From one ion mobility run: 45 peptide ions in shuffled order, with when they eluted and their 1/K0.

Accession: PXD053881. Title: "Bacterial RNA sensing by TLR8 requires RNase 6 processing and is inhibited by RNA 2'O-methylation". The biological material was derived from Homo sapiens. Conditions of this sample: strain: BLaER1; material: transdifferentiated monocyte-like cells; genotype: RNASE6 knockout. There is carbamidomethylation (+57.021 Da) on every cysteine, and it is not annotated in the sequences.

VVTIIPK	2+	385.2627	30.3	0.734
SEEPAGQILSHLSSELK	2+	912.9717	74.5	1.163
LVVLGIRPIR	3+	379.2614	54.6	0.778
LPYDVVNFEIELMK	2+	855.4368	88.5	1.083
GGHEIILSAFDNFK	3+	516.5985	70.4	0.790
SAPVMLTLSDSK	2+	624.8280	49.1	0.926
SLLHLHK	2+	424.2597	9.5	0.768
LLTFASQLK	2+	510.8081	54.2	0.863
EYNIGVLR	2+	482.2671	43.2	0.833
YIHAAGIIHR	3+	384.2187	15.0	0.718
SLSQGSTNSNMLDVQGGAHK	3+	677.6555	27.6	0.904
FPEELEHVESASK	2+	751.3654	37.2	1.022
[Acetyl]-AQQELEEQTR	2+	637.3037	12.7	0.921
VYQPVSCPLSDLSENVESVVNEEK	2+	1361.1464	85.4	1.347
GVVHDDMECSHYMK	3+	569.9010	17.7	0.849
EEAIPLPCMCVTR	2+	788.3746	68.3	1.011
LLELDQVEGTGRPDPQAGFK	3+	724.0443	61.7	0.885
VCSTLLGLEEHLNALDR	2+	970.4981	76.5	1.246
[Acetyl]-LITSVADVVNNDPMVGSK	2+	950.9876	82.1	1.121
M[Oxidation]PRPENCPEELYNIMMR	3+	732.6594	68.8	0.884
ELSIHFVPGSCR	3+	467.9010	47.4	0.757
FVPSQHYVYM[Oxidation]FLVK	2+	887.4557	69.4	1.154
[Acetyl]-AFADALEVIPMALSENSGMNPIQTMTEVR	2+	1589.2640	95.3	1.478
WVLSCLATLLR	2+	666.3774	90.2	0.946
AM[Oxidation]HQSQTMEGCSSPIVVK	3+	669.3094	23.3	0.866
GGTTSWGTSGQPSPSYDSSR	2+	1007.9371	31.2	1.112
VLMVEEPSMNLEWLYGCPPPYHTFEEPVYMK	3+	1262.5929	89.0	1.100
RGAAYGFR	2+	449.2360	9.0	0.798
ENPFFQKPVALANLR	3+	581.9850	69.1	0.818
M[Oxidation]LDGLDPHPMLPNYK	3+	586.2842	58.1	0.841
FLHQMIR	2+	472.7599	19.1	0.836
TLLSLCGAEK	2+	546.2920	42.7	0.864
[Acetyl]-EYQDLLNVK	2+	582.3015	65.0	0.923
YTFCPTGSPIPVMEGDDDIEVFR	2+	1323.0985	86.2	1.326
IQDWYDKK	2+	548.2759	16.0	0.875
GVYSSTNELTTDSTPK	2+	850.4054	31.6	1.081
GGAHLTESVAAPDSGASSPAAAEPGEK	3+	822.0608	31.1	0.938
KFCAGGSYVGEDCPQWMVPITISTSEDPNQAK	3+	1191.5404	78.1	1.071
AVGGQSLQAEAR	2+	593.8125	13.7	0.898
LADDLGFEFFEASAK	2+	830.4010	85.2	1.043
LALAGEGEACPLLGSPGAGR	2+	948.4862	65.5	1.110
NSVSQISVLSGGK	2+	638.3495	39.1	0.918
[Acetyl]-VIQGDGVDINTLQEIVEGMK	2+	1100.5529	94.8	1.228
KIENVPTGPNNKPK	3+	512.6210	7.6	0.817
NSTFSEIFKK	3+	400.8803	39.1	0.703